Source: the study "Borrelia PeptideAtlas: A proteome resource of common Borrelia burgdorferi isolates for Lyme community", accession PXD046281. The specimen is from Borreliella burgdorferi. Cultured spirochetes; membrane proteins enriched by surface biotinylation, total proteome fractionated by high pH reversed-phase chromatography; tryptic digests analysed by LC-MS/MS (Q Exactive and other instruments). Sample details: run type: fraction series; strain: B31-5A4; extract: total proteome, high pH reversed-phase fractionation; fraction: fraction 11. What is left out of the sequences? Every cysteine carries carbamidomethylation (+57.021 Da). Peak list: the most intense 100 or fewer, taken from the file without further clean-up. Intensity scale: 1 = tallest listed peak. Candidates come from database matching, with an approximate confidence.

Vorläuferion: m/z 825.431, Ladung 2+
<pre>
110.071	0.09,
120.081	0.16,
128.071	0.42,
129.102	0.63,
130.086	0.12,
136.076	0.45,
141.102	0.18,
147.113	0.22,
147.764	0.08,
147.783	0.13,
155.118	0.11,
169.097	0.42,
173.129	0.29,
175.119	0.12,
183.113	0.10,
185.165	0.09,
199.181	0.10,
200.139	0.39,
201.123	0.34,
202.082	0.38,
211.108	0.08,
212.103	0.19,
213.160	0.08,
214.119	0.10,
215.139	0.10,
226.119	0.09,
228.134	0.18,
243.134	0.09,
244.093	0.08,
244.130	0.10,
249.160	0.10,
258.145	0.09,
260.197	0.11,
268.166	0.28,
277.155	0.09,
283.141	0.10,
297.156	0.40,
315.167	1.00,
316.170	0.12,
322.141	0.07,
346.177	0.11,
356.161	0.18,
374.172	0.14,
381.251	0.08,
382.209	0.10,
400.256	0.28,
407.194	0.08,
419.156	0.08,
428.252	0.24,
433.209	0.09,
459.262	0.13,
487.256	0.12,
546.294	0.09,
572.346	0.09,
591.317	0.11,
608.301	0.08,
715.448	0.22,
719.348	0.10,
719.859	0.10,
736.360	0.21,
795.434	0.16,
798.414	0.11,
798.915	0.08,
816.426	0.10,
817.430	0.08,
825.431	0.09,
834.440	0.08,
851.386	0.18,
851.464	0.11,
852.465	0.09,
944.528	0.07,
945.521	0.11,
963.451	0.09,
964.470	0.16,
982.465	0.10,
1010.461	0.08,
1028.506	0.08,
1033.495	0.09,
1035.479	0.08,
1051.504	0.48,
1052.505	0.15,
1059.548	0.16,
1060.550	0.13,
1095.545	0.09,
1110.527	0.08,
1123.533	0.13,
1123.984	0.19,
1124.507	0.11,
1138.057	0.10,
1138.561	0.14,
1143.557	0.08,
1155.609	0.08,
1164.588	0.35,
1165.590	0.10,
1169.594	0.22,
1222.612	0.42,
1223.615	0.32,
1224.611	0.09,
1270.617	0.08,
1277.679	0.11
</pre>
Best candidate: none found